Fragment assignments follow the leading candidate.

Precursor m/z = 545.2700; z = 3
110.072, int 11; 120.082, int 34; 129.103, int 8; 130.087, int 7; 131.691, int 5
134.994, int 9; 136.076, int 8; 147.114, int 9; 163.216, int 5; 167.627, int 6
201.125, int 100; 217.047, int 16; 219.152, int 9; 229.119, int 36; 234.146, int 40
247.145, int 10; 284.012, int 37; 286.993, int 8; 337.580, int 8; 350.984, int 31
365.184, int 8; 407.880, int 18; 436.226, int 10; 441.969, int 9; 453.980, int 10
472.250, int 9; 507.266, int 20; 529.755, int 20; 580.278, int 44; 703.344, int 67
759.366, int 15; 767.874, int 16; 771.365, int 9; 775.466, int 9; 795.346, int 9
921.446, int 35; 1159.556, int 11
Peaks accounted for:
- y1 +K, 147.11
- y2 +S, 234.15
- y3 +M, 365.18
- y4 +A, 436.23
- y5 +A, 507.27
- y9, 921.45
- y10++ +H, 529.76
- y11 +T, 1159.56
- y11++, 580.28
- y13++ +FV, 703.34
- y14++ +E, 767.87
- b2 +VE, 229.12
- y1-H2O, 129.10
- y1-NH3, 130.09
- y14-NH3++, 759.37
- a2, 201.13
- int. FV-CO, 219.15
- int. FV, 247.15
- imm H, 110.07
- imm F, 120.08
Putative peptide: VEFVTHEDAVAAMSK
Probability: 0.90
Modified residues: none | Precursor mass error: +3.9 ppm

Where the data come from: Sample from Homo sapiens. Fragmentation = HCD.